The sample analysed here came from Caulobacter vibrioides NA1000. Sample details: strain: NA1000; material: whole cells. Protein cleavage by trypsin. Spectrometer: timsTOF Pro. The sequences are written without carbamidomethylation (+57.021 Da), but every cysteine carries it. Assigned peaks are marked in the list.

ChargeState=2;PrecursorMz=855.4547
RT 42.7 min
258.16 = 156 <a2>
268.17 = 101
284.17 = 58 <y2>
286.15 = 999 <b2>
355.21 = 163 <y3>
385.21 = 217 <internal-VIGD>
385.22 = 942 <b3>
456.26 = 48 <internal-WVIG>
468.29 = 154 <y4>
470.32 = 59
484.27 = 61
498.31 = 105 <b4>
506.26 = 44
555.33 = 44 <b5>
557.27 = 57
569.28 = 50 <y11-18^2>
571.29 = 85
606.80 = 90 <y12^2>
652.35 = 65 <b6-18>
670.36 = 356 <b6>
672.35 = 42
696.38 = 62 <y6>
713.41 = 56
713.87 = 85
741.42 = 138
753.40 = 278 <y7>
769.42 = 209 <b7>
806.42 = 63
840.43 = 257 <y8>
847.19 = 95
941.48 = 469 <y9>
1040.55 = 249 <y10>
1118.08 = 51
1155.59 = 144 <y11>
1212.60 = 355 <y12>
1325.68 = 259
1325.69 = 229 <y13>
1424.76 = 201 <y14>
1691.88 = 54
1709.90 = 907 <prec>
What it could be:
#1 VWVIGDVTSGPMLAHK (99%)
Modified residues: none
Elemental formula: C78H124N20O21S
Calculated monoisotopic mass: 1708.8971 Da
Mass error: -1.3 ppm
Matched intensity: 84%
Cleavages seen: 12 of 15
Source protein: Dihydrolipoyl dehydrogenase (CCNA_00346, A0A0H3C3C8)
Residues: 308-323
Observed mass: 1708.895 Da
Stretches of unproven order: V1-W2, P11-M12, H15-K16